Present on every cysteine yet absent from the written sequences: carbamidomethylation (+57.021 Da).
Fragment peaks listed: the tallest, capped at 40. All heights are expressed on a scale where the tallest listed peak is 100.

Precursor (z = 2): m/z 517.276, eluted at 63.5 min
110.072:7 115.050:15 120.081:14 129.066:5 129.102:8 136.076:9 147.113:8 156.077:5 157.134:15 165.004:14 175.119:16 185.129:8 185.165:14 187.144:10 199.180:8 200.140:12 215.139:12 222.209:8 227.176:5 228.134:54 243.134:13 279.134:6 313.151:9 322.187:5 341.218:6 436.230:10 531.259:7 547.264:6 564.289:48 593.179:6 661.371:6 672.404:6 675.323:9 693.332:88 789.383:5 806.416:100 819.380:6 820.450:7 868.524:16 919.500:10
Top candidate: (carb)-AILEQNFR (prob. 0.90)
PTMs: carbamylation on the N-terminus | Calculated monoisotopic mass: 1032.5352 Da | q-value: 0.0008 | Protein match: Tripartite motif-containing protein 29 (TRIM29, Q14134) | Precursor neutral mass: 1032.537 Da
Marked peaks:
110.072 7 unassigned
115.050 15 b1
120.081 14 immonium F
129.066 5 unassigned
129.102 8 unassigned
136.076 9 unassigned
147.113 8 unassigned
156.077 5 unassigned
157.134 15 unassigned
165.004 14 unassigned
175.119 16 y1
185.129 8 unassigned
185.165 14 unassigned
187.144 10 unassigned
199.180 8 int(IL-CO)
200.140 12 a2
215.139 12 int(LE-CO)
222.209 8 unassigned
227.176 5 int(IL)
228.134 54 b2
243.134 13 int(LE)
279.134 6 unassigned
313.151 9 unassigned
322.187 5 y2
341.218 6 b3
436.230 10 y3
531.259 7 unassigned
547.264 6 y4-NH3
564.289 48 y4
593.179 6 unassigned
661.371 6 unassigned
672.404 6 unassigned
675.323 9 y5-H2O
693.332 88 y5
789.383 5 y6-NH3
806.416 100 y6
819.380 6 unassigned
820.450 7 unassigned
868.524 16 unassigned
919.500 10 y7

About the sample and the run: Sample species: Homo sapiens. Experimental condition: material: skin epidermis. The protease here was trypsin. Mass spectrometer Q Exactive, fragmentation HCD.